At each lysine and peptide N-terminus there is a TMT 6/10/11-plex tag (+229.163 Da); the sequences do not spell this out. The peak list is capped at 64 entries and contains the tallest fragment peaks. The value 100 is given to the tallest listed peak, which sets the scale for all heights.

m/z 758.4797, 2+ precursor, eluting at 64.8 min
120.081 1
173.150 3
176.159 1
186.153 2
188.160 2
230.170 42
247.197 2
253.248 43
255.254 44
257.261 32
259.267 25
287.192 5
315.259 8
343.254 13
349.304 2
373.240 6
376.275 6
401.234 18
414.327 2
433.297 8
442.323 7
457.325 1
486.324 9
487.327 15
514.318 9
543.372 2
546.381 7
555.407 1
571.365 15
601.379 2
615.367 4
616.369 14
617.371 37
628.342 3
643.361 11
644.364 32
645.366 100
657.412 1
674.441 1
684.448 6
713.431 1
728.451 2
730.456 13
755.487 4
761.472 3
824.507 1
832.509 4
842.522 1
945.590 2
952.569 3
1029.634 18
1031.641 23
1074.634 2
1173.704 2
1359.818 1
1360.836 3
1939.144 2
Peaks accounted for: 376.275 -> y1 +K, 433.297 -> y2 +G, 546.381 -> y3 +L, 674.441 -> y4 +Q, 761.472 -> y5 +S, 832.509 -> y6 +A, 945.590 -> y7 +I, 1074.634 -> y8 +E, 1173.704 -> y9 +V, 343.254 -> b1 +I, 442.323 -> b2 +V, 571.365 -> b3 +E, 684.448 -> b4 +I, 755.487 -> b5 +A, 842.522 -> b6 +S, 657.412 -> y4-NH3, 824.507 -> b6-H2O, 952.569 -> b7-H2O, 315.259 -> a1, 414.327 -> a2, 543.372 -> a3, 230.170 -> intact tag
Putative peptide: IVEIASQLGK
Conf.: very strong, 99%
Modifications: only the fixed ones; Elemental formula: C63[13C]8H124N14[15N]2O19; Calculated monoisotopic mass: 1514.9438 Da; Share of listed intensity explained: 22%; Bonds covered: 9 of 9; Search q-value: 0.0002; From protein: Homoserine dehydrogenase (KIW84_053268, A0A9D4WQ07); Protein positions: 96-105; Protein's organism: Pisum sativum; Observed mass: 1514.945 Da

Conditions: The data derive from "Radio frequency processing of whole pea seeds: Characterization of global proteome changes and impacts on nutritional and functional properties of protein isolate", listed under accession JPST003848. The sample under study is from Lathyrus oleraceus subsp. oleraceus. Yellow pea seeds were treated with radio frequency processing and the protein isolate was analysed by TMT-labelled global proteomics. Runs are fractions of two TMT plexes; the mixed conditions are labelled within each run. Proteolysis: trypsin. Instrument used: Q Exactive.